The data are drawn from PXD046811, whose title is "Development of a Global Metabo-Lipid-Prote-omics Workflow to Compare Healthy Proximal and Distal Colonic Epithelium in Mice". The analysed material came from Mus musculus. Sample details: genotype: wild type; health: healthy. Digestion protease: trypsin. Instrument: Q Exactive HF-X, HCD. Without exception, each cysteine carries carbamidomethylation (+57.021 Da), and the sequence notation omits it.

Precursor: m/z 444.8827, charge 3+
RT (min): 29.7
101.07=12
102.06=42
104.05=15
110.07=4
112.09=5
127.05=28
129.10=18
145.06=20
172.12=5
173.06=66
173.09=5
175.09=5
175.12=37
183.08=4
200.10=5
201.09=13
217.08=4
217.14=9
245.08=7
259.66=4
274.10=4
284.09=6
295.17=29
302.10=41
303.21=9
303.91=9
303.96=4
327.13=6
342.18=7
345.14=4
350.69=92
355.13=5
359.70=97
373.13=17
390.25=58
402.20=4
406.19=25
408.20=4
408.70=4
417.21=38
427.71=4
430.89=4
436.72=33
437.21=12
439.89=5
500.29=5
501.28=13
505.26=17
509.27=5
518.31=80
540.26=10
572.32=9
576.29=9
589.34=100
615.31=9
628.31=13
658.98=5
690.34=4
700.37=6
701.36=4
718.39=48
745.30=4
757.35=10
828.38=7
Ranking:
1) LRGGEDEAVCAR (90%)
Modified residues: only the fixed ones
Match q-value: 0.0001
From protein: Microtubule-associated protein 1S (Map1s, Q8C052)
Location: 341-352
Taxon: Mus musculus
Order not fixed by the main ion series: L1-D6, C10-A11
Peak assignments:
102.06	Imm-E
175.12	y_1
406.19	y_3
505.26	y_4
628.31	b_6
757.35	b_7
576.29	y_5
828.38	b_8
112.09	Imm-R-NH3
Apparently also in the isolation window: EDGARSQK [z=2] - b_2 245.08, b_3 302.10, b_4 373.13, y_4 518.31, y_5 589.34